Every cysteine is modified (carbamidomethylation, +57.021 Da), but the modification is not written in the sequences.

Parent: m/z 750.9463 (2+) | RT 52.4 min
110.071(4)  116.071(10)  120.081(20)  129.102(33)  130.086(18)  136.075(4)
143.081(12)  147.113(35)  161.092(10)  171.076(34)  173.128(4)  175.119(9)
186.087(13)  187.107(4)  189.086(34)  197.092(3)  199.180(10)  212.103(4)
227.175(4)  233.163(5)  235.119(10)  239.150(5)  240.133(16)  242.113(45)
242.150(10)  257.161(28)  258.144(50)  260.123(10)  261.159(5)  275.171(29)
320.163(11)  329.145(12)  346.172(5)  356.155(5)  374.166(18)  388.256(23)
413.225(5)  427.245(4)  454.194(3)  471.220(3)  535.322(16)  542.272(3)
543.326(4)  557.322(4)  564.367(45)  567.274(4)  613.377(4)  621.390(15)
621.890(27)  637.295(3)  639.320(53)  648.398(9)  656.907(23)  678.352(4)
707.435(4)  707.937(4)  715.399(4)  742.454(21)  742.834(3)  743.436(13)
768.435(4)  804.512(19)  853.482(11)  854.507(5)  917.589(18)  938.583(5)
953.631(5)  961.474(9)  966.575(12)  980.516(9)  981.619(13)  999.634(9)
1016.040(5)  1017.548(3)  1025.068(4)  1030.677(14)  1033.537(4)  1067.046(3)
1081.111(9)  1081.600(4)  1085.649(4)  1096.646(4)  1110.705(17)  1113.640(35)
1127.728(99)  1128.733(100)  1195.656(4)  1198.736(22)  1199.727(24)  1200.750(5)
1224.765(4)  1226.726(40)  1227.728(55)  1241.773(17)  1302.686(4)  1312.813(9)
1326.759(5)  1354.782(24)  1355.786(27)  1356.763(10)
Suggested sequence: STANPLLRIFIQK - confident, 99%
Chemical formula: C69H117N19O18
Calculated monoisotopic mass: 1499.8824 Da
Species: Homo sapiens
Assignments: 120.081 (imm F); 129.102 (y1-H2O); 130.086 (y1-NH3); 147.113 (y1); 161.092 (a2); 171.076 (b2-H2O); 186.087 (internal AN); 189.086 (b2); 199.180 (internal LL-CO); 212.103 (internal NP); 227.175 (internal LL); 233.163 (internal IF-CO); 242.113 (b3-H2O); 242.150 (internal IQ); 257.161 (y2-H2O); 258.144 (y2-NH3); 260.123 (b3); 261.159 (internal IF); 275.171 (y2); 346.172 (a4); 356.155 (b4-H2O); 374.166 (b4); 388.256 (y3); 427.245 (b8++); 454.194 (b5-NH3); 471.220 (b5); 535.322 (y4); 557.322 (b10++); 564.367 (y9++); 567.274 (b6-NH3); 621.390 (y10++); 648.398 (y5); 656.907 (y11++); 707.435 (y12++); 707.937 (y12++ isotope); 804.512 (y6); 853.482 (b8); 917.589 (y7); 966.575 (b9); 1030.677 (y8); 1085.649 (a10); 1110.705 (y9-NH3); 1113.640 (b10); 1127.728 (y9); 1128.733 (y9 isotope); 1198.736 (a11); 1226.726 (b11); 1227.728 (b11 isotope); 1241.773 (y10); 1312.813 (y11); 1354.782 (b12); 1355.786 (b12 isotope)

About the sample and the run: The sample comes from Homo sapiens. Precursor fragmentation: HCD.